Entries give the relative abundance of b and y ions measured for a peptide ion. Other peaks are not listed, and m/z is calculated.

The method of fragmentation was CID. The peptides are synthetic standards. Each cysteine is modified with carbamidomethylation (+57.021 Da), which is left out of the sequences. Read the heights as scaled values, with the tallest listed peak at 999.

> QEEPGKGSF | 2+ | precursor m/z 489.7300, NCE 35
166.086 : 104 (y1); 258.108 : 62 (b2); 296.658 : 166 (y6 2+);
310.140 : 104 (y3); 361.179 : 42 (y7 2+); 387.151 : 125 (b3);
407.190 : 21 (b8 2+); 425.701 : 42 (y8 2+); 438.235 : 42 (y4);
484.204 : 146 (b4); 495.256 : 21 (y5); 592.309 : 999 (y6);
721.352 : 125 (y7)

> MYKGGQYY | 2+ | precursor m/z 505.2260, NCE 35
182.081 : 559 (y1); 295.111 : 270 (b2); 345.145 : 450 (y2);
358.174 : 20 (y6 2+); 414.689 : 490 (b7 2+); 423.206 : 160 (b3);
473.203 : 80 (y3); 480.228 : 20 (b4); 537.249 : 40 (b5);
587.246 : 190 (y5); 665.308 : 460 (b6); 715.341 : 999 (y6);
828.371 : 939 (b7); 878.404 : 549 (y7)

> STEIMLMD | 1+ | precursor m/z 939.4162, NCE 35
318.130 : 10 (b3); 378.169 : 10 (y3); 431.214 : 50 (b4);
509.210 : 70 (y4); 562.254 : 210 (b5); 622.294 : 190 (y5);
675.338 : 649 (b6); 751.336 : 20 (y6); 806.379 : 999 (b7);
852.384 : 20 (y7)

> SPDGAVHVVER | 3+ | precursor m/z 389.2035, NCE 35
175.119 : 120 (y1); 185.092 : 160 (b2); 251.653 : 20 (y4 2+);
300.119 : 60 (b3); 304.162 : 40 (y2); 320.182 : 100 (y5 2+);
332.656 : 200 (b7 2+); 357.140 : 40 (b4); 369.716 : 80 (y6 2+);
382.190 : 60 (b8 2+); 403.230 : 160 (y3); 405.235 : 40 (y7 2+);
433.746 : 380 (y8 2+); 491.259 : 999 (y9 2+); 496.246 : 100 (b10 2+);
502.298 : 200 (y4); 527.246 : 100 (b6); 539.786 : 260 (y10 2+);
639.357 : 60 (y5); 664.305 : 60 (b7)

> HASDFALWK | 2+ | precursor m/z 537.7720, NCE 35
209.103 : 430 (b2); 296.135 : 20 (b3); 315.138 : 40 (b6 2+);
333.192 : 330 (y2); 411.162 : 240 (b4); 446.276 : 70 (y3);
464.719 : 20 (b8 2+); 517.313 : 40 (y4); 558.231 : 20 (b5);
629.268 : 130 (b6); 664.382 : 320 (y5); 742.352 : 629 (b7);
779.409 : 80 (y6); 866.441 : 999 (y7); 928.431 : 300 (b8);
937.478 : 470 (y8)

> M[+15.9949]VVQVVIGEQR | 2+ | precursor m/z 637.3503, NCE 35
247.111 : 150 (b2); 303.178 : 150 (y2); 346.180 : 340 (b3);
400.735 : 20 (y7 2+); 432.220 : 150 (y3); 464.764 : 40 (y8 2+);
474.238 : 140 (b4); 489.242 : 999 (y4); 514.298 : 60 (y9 2+);
563.833 : 40 (y10 2+); 573.307 : 470 (b5); 602.326 : 639 (y5);
672.375 : 310 (b6); 701.394 : 649 (y6); 785.459 : 519 (b7);
800.462 : 370 (y7); 842.480 : 130 (b8); 928.521 : 589 (y8);
971.523 : 100 (b9); 1027.589 : 410 (y9); 1099.582 : 60 (b10);
1126.658 : 30 (y10)

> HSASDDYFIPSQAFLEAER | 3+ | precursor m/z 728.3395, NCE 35
304.162 : 30 (y2); 375.199 : 50 (y3); 383.167 : 10 (b4);
388.646 : 40 (b7 2+); 462.180 : 90 (b8 2+); 482.248 : 20 (y8 2+);
498.194 : 10 (b5); 504.241 : 100 (y4); 518.722 : 250 (b9 2+);
525.764 : 20 (y9 2+); 567.249 : 10 (b10 2+); 574.291 : 999 (y10 2+);
610.765 : 20 (b11 2+); 613.221 : 30 (b6); 617.325 : 60 (y5);
630.833 : 120 (y11 2+); 674.794 : 30 (b12 2+); 704.367 : 40 (y12 2+);
710.312 : 330 (b13 2+); 764.394 : 110 (y6); 776.285 : 80 (b7);
783.847 : 110 (b14 2+); 785.899 : 10 (y13 2+); 835.431 : 90 (y7);
840.389 : 90 (b15 2+); 900.926 : 20 (y15 2+); 904.910 : 100 (b16 2+);
923.353 : 350 (b8); 940.429 : 130 (b17 2+); 963.489 : 30 (y8);
1004.950 : 140 (b18 2+); 1036.437 : 559 (b9); 1050.521 : 20 (y9);
1147.574 : 410 (y10)

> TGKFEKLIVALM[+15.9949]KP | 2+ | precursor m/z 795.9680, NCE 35
244.166 : 20 (y2); 287.171 : 20 (b3); 391.201 : 10 (y3);
402.734 : 10 (b7 2+); 434.240 : 20 (b4); 450.783 : 10 (y8 2+);
459.276 : 20 (b8 2+); 504.285 : 20 (y4); 508.811 : 40 (b9 2+);
544.329 : 30 (b10 2+); 563.282 : 40 (b5); 575.322 : 50 (y5);
579.352 : 30 (y10 2+); 600.871 : 30 (b11 2+); 652.886 : 40 (y11 2+);
674.391 : 150 (y6); 691.377 : 50 (b6); 716.933 : 90 (y12 2+);
738.436 : 999 (b13 2+); 745.444 : 40 (y13 2+); 787.475 : 230 (y7);
804.461 : 30 (b7); 900.559 : 40 (y8); 917.545 : 110 (b8);
1016.614 : 120 (b9); 1028.654 : 20 (y9); 1087.651 : 70 (b10);
1157.696 : 20 (y10); 1200.735 : 80 (b11); 1304.765 : 20 (y11);
1347.771 : 50 (b12)

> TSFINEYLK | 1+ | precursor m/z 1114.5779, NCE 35
336.155 : 11 (b3); 423.260 : 680 (y3); 449.239 : 64 (b4);
552.303 : 468 (y4); 563.282 : 128 (b5); 666.346 : 999 (y5);
692.325 : 723 (b6); 779.430 : 627 (y6); 855.388 : 914 (b7);
926.498 : 903 (y7); 968.472 : 967 (b8); 1013.530 : 138 (y8)

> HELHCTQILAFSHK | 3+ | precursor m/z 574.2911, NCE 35
259.130 : 31 (b4 2+); 267.109 : 62 (b2); 284.172 : 31 (y2);
339.145 : 94 (b5 2+); 371.204 : 62 (y3); 389.669 : 156 (b6 2+);
408.242 : 125 (y7 2+); 453.698 : 843 (b7 2+); 472.272 : 94 (y8 2+);
510.240 : 999 (b8 2+); 517.252 : 250 (b4); 518.272 : 219 (y4);
522.795 : 94 (y9 2+); 566.782 : 468 (b9 2+); 589.309 : 562 (y5);
602.811 : 343 (y10 2+); 671.340 : 62 (y11 2+); 675.835 : 156 (b11 2+);
677.282 : 156 (b5); 702.393 : 718 (y6); 719.351 : 94 (b12 2+);
727.882 : 343 (y12 2+); 778.330 : 62 (b6); 787.880 : 187 (b13 2+);
792.404 : 187 (y13 2+); 815.477 : 250 (y7); 906.389 : 125 (b7);
943.536 : 125 (y8); 1019.473 : 62 (b8); 1044.584 : 62 (y9)

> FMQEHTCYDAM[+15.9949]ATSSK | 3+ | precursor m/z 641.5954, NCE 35
234.145 : 10 (y2); 279.116 : 80 (b2); 320.652 : 20 (y6 2+);
321.177 : 40 (y3); 356.171 : 40 (y7 2+); 387.666 : 10 (b6 2+);
407.175 : 40 (b3); 413.684 : 30 (y8 2+); 422.225 : 70 (y4);
467.681 : 70 (b7 2+); 493.262 : 130 (y5); 495.216 : 110 (y9 2+);
536.217 : 30 (b4); 549.213 : 120 (b8 2+); 575.231 : 40 (y10 2+);
606.726 : 250 (b9 2+); 625.755 : 110 (y11 2+); 673.276 : 40 (b5);
694.284 : 100 (y12 2+); 711.334 : 190 (y7); 715.762 : 110 (b11 2+);
751.281 : 80 (b12 2+); 758.806 : 150 (y13 2+); 774.324 : 50 (b6);
801.805 : 40 (b13 2+); 822.835 : 999 (y14 2+); 826.361 : 240 (y8);
845.321 : 30 (b14 2+); 888.837 : 280 (b15 2+); 934.355 : 80 (b7);
989.424 : 90 (y9); 1097.418 : 20 (b8); 1149.455 : 10 (y10);
1212.445 : 20 (b9); 1250.503 : 10 (y11); 1283.482 : 10 (b10)

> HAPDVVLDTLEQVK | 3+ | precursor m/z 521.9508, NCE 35
209.103 : 30 (b2); 246.181 : 40 (y2); 260.629 : 20 (b5 2+);
308.687 : 10 (y5 2+); 310.164 : 160 (b6 2+); 359.211 : 50 (y6 2+);
366.706 : 340 (b7 2+); 374.240 : 90 (y3); 416.724 : 50 (y7 2+);
421.183 : 30 (b4); 424.219 : 80 (b8 2+); 473.266 : 230 (y8 2+);
474.743 : 320 (b9 2+); 503.282 : 549 (y4); 520.251 : 100 (b5);
531.285 : 80 (b10 2+); 595.806 : 140 (b11 2+); 616.366 : 180 (y5);
619.320 : 689 (b6); 659.836 : 110 (b12 2+); 709.370 : 999 (b13 2+);
717.414 : 130 (y6); 732.404 : 90 (b7); 832.441 : 280 (y7);
847.431 : 50 (b8); 945.525 : 90 (y8); 948.479 : 40 (b9)

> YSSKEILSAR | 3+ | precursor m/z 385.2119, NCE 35
167.098 : 30 (y3 2+); 175.119 : 30 (y1); 223.640 : 240 (y4 2+);
246.156 : 90 (y2); 251.103 : 200 (b2); 280.182 : 30 (y5 2+);
298.140 : 40 (b5 2+); 333.188 : 999 (y3); 354.682 : 160 (b6 2+);
408.751 : 20 (y7 2+); 411.224 : 310 (b7 2+); 446.272 : 420 (y4);
452.267 : 889 (y8 2+); 454.740 : 30 (b8 2+); 466.230 : 20 (b4);
495.783 : 829 (y9 2+); 559.356 : 30 (y5); 595.272 : 70 (b5);
688.399 : 20 (y6); 708.356 : 240 (b6); 821.440 : 20 (b7)